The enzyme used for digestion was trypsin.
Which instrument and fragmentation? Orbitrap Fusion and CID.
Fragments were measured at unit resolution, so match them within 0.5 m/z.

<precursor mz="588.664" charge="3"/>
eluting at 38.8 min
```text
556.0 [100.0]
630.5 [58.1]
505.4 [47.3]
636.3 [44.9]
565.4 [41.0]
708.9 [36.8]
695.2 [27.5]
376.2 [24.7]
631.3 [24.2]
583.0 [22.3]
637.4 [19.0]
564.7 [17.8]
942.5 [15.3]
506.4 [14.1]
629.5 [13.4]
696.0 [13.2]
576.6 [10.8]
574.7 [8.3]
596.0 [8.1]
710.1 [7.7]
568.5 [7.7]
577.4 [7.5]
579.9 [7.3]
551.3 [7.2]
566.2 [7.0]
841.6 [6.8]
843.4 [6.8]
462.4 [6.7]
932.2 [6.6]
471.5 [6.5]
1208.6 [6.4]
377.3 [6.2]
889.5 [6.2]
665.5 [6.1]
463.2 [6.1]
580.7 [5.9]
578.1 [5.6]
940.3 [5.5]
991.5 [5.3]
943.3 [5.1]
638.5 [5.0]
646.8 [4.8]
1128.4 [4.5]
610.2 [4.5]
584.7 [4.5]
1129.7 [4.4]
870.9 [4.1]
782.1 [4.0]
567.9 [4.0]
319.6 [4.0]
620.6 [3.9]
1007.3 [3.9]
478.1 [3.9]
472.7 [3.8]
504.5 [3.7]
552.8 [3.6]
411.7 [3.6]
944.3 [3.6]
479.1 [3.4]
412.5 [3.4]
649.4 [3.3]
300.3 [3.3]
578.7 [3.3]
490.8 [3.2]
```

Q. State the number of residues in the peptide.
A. It contains 10 residues.

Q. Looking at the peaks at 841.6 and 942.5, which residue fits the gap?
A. The gap amounts to 100.9; the matching residue is threonine (T) at residue mass 101.0.

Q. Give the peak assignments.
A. y1 = 376.2; y2 = 505.4; y3 = 636.3; y5++ = 462.4; b5 = 841.6; b6 = 942.5; b7++ = 564.7; b8++ = 630.5; b7-H2O++ = 556.0; y7-NH3++ or y7-H2O++ = 574.7; b9++ or y9-H2O++ = 695.2; y1 isotope = 377.3; y2 isotope = 506.4; y3 isotope = 637.4

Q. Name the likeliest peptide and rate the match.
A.
* [TMT6plex]-QQLLETWMEK[TMT6plex]	99%

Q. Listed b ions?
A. b5, b6, b7 and b8.

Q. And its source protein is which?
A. Anoctamin-1 (ANO1, Q5XXA6), residues 942 to 951.

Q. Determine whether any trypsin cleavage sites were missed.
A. None were missed.

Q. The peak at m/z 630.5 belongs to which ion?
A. That peak, m/z 630.5, is b8++: the first 8 residues (QQLLETWM), charge 2+.